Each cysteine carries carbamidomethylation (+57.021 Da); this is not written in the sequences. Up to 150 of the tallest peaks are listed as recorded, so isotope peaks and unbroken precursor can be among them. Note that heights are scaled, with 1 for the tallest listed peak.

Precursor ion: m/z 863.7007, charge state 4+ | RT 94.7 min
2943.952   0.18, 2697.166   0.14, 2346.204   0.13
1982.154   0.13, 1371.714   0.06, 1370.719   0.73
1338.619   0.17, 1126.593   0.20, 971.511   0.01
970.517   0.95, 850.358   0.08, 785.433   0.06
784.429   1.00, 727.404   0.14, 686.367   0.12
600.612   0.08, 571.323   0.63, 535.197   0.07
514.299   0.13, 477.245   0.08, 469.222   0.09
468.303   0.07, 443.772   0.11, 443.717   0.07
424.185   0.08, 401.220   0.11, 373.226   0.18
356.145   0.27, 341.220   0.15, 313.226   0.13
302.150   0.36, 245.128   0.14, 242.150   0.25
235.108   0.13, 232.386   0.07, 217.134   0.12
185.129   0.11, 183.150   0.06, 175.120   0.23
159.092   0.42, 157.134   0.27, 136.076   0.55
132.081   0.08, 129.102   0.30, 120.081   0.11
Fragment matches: 175.120 = y1; 514.299 = y4; 571.323 = y5; 727.404 = y7; 784.429 = y8; 970.517 = y9; 1126.593 = y11; 1370.719 = y13; 185.129 = b2; 242.150 = b3; 341.220 = b4; 477.245 = y9-NH3++; 157.134 = a2; 313.226 = a4; 217.134 = internal-FP-CO; 235.108 = internal-YA; 245.128 = internal-FP; 302.150 = internal-PFG; 356.145 = internal-PEE; 401.220 = internal-GVFP; 424.185 = internal-PYY; 120.081 = immonium F; 136.076 = immonium Y; 159.092 = immonium W; 785.433 = y8 13C; 1371.714 = y13 13C
ID: AIGVFPYYAPEEIAYAAGVVPFGVWGGVGPIER, strong, 90%
Precursor mass error: +2.4 ppm | Intensity explained: 78% | Protein match: (R)-2-hydroxyglutaryl-CoA dehydratase subunit beta (hgdB, A0A0B7GRP3) | Protein positions: 32-64 | Order taken from the database: A1-I2, F5-V20, P21-F22, G23-V24, G27-V28, P30-E32

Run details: Sample conditions: material: cell pellet. The protease used was trypsin. Instrument: Q Exactive.